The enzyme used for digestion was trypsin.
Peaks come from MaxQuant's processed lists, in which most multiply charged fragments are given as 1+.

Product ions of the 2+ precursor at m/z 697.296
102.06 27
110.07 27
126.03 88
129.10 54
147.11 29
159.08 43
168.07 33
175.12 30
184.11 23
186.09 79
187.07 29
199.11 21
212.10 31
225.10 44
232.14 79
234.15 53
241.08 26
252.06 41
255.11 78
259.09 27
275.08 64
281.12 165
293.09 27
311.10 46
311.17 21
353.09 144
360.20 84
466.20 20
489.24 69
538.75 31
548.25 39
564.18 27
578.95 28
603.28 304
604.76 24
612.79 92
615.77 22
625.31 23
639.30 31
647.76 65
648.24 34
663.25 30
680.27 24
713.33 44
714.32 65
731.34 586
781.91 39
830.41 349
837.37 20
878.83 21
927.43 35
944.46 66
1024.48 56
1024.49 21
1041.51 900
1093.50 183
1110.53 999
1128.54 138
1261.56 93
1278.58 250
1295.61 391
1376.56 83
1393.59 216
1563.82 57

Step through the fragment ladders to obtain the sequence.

The precursor sits at m/z 697.296 with charge 2+, so the neutral mass is 1392.577 Da.

From the C-terminus, the y series, with water plus one proton (19.018) as its origin:
y1 175.12: +156.10 = R
y2 232.14: +57.02 = G
y3 360.20: +128.06 = Q
y4 489.24: +129.04 = E
y5 603.28: +114.04 = N
y6 731.34: +128.06 = Q
y7 830.41: +99.07 = V
y8 944.46: +114.05 = N
y9 1041.51: +97.05 = P
Gap from the last y ion to MH+: 352.07 = a gap, left open

b ladder, starting at 1.007 for a proton, read from the N-terminus:
b2 186.09: +185.08 = a gap that could be A + N, or G + Q
b3 353.09: +167.00 = S(+79.97)
b5 564.18: +211.09 = a gap that could be N + P
b6 663.25: +99.07 = V

Combined: (185.08 Da)S[+79.9663]PNVQNEQGR. These steps give only the mass of each gap.

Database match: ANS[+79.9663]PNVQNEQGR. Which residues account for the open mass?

- AN: calculated 185.080, observed 185.08
Peptide mass: 1392.578 Da (calculated).

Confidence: firm
What each peak is:
- imm E, 102.06
- y1, 175.12
- internal-PN-28, 184.11
- b2, 186.09
- internal-PN, 212.10
- y2, 232.14
- b3-98, 255.11
- internal-PNV, 311.17
- b3, 353.09
- y3, 360.20
- b5-98, 466.20
- y4, 489.24
- b5, 564.18
- y5, 603.28
- y10^2, 604.76
- y11-98^2, 612.79
- b6, 663.25
- y6-18, 713.33
- y6-17, 714.32
- y6, 731.34
- y7, 830.41
- y8-17, 927.43
- y8, 944.46
- y9-17, 1024.48
- y9, 1041.51
- y10-98, 1110.53
- prec, 1393.59